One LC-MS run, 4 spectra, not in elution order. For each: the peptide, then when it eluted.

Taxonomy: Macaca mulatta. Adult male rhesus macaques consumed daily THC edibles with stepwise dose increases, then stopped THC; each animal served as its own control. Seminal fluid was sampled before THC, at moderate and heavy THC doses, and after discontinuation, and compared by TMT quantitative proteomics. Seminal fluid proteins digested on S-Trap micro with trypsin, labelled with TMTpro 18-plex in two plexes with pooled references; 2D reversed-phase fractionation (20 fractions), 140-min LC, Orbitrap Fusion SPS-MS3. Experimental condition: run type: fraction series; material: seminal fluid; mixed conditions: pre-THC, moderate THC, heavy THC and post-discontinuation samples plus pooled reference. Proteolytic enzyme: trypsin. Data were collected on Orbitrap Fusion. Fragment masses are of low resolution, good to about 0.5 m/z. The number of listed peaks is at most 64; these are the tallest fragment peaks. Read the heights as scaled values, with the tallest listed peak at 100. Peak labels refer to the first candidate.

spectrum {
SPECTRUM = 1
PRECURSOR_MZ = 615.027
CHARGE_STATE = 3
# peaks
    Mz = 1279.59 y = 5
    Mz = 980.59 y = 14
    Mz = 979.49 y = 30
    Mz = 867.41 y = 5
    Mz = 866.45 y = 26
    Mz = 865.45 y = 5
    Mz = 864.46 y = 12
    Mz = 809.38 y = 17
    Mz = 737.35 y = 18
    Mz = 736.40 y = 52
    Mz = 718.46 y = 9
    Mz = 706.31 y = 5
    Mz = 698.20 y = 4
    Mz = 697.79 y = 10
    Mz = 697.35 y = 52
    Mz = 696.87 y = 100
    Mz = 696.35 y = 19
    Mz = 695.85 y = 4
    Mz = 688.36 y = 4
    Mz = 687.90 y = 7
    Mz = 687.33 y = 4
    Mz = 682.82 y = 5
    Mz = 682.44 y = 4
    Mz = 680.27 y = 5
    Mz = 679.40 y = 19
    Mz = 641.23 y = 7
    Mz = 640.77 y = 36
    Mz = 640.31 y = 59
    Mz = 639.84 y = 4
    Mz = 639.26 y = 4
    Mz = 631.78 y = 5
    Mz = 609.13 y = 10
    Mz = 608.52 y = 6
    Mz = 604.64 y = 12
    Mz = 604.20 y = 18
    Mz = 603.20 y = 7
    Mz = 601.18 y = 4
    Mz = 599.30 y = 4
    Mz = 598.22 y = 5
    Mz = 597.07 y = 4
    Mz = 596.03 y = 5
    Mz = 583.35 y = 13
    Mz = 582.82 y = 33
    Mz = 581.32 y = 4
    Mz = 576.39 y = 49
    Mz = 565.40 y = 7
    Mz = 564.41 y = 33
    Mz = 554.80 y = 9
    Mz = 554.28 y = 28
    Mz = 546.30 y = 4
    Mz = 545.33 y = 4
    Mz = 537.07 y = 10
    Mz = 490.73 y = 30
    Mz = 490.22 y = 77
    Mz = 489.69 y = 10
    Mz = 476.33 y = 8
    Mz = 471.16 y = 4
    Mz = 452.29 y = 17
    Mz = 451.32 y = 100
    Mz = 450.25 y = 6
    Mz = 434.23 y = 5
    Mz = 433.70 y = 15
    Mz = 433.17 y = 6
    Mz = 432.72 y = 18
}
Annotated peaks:
451.32,y1
564.41,y2
679.40,y3
736.40,y4
864.46,y5
432.72,y5^2
489.69,y6^2
639.84,y9^2
696.35,b3
809.38,b4
866.45,b5
979.49,b6
490.22,b6^2
554.28,b7^2
582.82,b8^2
1279.59,b9
640.77,b9^2
696.87,b10^2
718.46,y4-H2O
545.33,b7-H2O^2
687.90,b10-H2O^2
609.13,prec-H2O^3
452.29,y1 isotope
680.27,y3 isotope
737.35,y4 isotope
865.45,y5 isotope
867.41,b5 isotope
980.59,b6 isotope
Possible peptides: {"(tmtpro)-IM(ox)MLGIQGDLK(tmtpro)": "85%", "(tmtpro)-IMM(ox)LGIQGDLK(tmtpro)": "10%"}
Too few site-determining ions to place the modification firmly.
RT: 98.8 min

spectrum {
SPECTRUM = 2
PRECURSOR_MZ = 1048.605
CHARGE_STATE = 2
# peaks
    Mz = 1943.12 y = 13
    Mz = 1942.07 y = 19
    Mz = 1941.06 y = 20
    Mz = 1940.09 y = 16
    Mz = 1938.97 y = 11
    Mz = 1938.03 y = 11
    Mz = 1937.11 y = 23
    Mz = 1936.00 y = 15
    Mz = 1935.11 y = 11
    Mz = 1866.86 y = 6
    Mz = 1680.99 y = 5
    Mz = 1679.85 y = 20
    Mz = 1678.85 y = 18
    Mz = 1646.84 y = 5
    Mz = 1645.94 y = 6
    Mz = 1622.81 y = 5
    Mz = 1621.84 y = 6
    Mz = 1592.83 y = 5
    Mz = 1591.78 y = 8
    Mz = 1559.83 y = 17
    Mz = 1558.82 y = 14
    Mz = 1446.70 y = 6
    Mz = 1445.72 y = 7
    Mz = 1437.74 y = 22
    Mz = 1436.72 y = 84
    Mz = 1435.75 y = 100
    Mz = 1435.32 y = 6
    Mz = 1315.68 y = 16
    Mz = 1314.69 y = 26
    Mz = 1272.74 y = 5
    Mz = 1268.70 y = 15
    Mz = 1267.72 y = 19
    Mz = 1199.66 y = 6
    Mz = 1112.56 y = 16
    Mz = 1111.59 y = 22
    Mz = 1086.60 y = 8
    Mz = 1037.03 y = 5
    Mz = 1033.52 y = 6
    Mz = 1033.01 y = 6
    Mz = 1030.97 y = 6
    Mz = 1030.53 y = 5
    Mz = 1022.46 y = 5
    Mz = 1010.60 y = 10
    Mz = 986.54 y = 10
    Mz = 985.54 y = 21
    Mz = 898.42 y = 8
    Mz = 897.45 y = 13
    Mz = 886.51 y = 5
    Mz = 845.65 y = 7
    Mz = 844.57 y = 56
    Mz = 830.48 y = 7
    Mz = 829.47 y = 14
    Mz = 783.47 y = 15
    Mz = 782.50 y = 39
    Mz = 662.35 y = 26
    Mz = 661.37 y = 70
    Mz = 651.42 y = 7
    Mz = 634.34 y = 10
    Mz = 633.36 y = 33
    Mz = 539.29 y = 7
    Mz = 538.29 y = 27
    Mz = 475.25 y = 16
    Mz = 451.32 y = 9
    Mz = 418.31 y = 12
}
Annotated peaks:
451.32,y1
538.29,y2
651.42,y3
782.50,y4
897.45,y5
1010.60,y6
1111.59,y7
1267.72,y9
1435.75,y11
1621.84,y12
1678.85,y13
418.31,b1
475.25,b2
661.37,b3
829.47,b5
886.51,b6
985.54,b7
1086.60,b8
1199.66,b9
1314.69,b10
1445.72,b11
1558.82,b12
1645.94,b13
633.36,a3
539.29,y2 isotope
662.35,b3 isotope
783.47,y4 isotope
830.48,b5 isotope
898.42,y5 isotope
986.54,b7 isotope
1112.56,y7 isotope
1268.70,y9 isotope
1315.68,b10 isotope
1436.72,y11 isotope
1446.70,b11 isotope
1622.81,y12 isotope
1646.84,b13 isotope
1679.85,y13 isotope
Possible peptides: {"(tmtpro)-LGWPAGVTLDMISK(tmtpro)": "99%"}
RT: 110.1 min

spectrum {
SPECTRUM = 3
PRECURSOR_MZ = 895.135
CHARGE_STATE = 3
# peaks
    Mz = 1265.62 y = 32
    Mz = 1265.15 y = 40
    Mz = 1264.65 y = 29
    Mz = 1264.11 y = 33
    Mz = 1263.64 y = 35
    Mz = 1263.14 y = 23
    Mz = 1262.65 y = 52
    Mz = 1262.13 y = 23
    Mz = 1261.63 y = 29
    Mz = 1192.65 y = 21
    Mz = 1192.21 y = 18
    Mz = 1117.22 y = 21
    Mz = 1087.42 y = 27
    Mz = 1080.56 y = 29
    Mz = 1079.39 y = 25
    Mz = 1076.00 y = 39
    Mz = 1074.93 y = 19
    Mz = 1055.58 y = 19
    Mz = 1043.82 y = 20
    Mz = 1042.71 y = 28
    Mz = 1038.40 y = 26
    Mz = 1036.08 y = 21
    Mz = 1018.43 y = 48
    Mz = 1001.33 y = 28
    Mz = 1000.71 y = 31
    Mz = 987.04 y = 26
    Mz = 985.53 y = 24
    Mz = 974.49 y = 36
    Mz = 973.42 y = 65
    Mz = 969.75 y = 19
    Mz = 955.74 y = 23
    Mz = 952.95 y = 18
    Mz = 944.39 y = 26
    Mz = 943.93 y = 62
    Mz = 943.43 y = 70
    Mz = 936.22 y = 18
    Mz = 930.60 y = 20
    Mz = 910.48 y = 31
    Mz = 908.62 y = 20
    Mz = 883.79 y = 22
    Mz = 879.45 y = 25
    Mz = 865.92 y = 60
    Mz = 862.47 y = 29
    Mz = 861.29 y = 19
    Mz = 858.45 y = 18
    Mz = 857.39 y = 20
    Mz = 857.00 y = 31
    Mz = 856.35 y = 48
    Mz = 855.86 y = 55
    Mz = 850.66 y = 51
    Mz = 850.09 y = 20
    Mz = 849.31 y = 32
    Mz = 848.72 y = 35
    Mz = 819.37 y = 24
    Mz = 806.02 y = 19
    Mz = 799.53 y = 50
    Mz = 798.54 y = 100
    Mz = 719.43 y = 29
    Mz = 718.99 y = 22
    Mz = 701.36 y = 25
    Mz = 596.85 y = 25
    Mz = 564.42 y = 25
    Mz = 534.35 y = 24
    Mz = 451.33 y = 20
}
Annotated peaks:
451.33,y1
564.42,y2
701.36,y3
798.54,y4
1055.58,y6
1192.65,y7
596.85,y7^2
718.99,y9^2
855.86,y11^2
1076.00,y15^2
534.35,b2
973.42,b6
1087.42,b7
879.45,b12^2
943.43,b13^2
1117.22,b16^2
908.62,y5-H2O
806.02,b11-H2O^2
799.53,y4 isotope
974.49,b6 isotope
Possible peptides: {"(tmtpro)-TQPNLDNC(cam)PFHEQPHLK(tmtpro)": "99%"}
RT: 59.3 min

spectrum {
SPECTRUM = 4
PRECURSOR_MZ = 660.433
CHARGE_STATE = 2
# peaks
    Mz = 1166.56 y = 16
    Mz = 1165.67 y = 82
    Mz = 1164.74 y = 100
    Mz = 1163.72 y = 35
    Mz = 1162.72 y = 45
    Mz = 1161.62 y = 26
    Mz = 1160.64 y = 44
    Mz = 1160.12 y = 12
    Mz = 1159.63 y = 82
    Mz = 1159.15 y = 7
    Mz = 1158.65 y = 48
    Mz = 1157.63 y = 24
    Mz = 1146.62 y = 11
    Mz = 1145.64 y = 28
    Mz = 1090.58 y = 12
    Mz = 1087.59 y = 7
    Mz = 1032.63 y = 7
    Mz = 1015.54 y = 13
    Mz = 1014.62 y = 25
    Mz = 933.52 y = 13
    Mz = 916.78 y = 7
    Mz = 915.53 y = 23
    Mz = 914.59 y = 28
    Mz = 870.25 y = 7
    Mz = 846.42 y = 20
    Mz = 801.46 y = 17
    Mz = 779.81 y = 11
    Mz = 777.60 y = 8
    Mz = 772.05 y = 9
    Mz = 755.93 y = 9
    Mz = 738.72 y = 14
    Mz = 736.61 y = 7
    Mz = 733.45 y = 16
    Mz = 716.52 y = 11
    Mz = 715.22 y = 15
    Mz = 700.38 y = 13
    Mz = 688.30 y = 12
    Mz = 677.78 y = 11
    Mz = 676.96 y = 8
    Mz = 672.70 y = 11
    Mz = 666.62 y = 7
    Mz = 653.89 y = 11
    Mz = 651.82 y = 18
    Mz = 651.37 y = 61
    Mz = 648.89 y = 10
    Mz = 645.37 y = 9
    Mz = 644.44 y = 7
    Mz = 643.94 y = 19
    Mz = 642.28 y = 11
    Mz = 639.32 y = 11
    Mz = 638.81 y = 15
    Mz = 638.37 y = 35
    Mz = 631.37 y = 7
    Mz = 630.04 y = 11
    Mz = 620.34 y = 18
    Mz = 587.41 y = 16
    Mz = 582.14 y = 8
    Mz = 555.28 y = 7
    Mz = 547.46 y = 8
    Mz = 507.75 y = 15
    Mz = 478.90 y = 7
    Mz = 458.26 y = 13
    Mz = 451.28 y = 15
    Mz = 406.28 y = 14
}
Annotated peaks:
587.41,y5
700.38,y6
801.46,y7
914.59,y8
406.28,b1
620.34,b3
733.45,b4
846.42,b5
933.52,b6
1032.63,b7
1145.64,b8
1014.62,b7-H2O
651.37,prec-H2O^2
1015.54,b7-H2O isotope
1146.62,b8 isotope
Possible peptides: {"(tmtpro)-TLTLLSVLR": "99%"}
RT: 99.2 min